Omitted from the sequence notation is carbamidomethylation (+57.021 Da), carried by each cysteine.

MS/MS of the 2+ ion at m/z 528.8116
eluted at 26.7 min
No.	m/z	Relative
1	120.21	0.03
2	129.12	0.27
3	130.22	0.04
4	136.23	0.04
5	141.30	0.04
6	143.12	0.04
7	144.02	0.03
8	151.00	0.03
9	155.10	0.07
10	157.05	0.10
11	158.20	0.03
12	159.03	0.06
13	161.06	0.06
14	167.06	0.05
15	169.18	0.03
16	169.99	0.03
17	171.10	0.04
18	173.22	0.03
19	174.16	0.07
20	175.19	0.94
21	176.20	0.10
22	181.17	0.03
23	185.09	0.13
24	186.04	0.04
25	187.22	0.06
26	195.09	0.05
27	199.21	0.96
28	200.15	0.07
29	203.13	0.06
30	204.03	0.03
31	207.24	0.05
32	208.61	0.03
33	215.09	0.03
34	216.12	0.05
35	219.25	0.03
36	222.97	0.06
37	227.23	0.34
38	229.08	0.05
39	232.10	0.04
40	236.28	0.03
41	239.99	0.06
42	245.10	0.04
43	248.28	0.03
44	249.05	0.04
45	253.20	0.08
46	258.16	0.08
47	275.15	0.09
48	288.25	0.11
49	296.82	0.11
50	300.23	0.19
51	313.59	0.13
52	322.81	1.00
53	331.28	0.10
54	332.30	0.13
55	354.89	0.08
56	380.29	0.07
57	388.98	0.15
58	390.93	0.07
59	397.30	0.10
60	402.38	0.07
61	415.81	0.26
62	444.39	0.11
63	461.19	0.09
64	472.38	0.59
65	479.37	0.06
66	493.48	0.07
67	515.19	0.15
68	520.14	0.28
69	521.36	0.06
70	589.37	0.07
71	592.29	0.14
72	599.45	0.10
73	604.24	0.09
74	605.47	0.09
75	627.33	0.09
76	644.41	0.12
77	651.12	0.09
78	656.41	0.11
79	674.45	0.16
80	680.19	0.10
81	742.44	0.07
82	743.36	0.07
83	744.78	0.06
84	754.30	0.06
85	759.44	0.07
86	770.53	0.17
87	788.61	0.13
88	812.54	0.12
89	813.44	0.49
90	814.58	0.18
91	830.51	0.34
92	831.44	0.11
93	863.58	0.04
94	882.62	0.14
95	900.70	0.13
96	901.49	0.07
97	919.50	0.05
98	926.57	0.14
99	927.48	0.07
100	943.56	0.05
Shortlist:
1. IIADEAIRR (confidence 99%)
PTMs: none
Theoretical neutral mass: 1055.6087 Da
Intensity explained: 51%
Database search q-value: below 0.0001
Residues the ladder does not order: E5-A6
Assignments: y5++ = 322.81; a2 = 199.21; y1 = 175.19; y8++ = 472.38; y7-NH3 = 813.44; y7 = 830.51; b2 = 227.23; precursor-H2O++ = 520.14; y7++ = 415.81; y7-NH3 iso1 = 814.58; y8-NH3 = 926.57; b8 = 882.62; y5 = 644.41; y3 = 444.39; y7 iso1 = 831.44; y2 = 331.28; y6-NH3 = 742.44; y6 = 759.44; y8-NH3 iso1 = 927.48; y8 = 943.56

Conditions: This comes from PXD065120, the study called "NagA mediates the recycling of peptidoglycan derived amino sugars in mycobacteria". This one is from Mycolicibacterium smegmatis. Sample details: material: whole cells; medium: Middlebrook 7H9; time: mid-exponential phase (OD600 0.8); genotype: wild type. The digestion used trypsin. Tandem mass spectra were obtained on Orbitrap Fusion. Fragment m/z values are accurate only to about 0.5.